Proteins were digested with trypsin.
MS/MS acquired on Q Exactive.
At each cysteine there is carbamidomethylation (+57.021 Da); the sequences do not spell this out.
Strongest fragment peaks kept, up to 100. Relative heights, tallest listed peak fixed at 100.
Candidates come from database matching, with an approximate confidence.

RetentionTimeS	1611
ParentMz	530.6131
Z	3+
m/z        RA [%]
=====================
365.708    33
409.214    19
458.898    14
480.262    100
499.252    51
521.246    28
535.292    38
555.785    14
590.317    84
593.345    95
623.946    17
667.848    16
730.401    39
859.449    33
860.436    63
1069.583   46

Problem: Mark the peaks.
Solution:
365.71 → y6++
409.21 → y3
480.26 → y4
499.25 → b9++
521.25 → b5
535.29 → y9++
555.79 → b10++
590.32 → y10-H2O++
593.35 → y5
667.85 → y11++
730.40 → y6
859.45 → y7
860.44 → b8
1069.58 → y9

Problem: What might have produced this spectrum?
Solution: {"GPTHQPIEHIASFR": "almost certain"}

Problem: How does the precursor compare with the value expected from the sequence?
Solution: Taking 530.6110 as the calculated m/z, the error equals +4.0 ppm.

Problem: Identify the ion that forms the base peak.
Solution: The peak at m/z 480.262 is assigned to y4, which represents the last 4 residues (ASFR), charge 1+.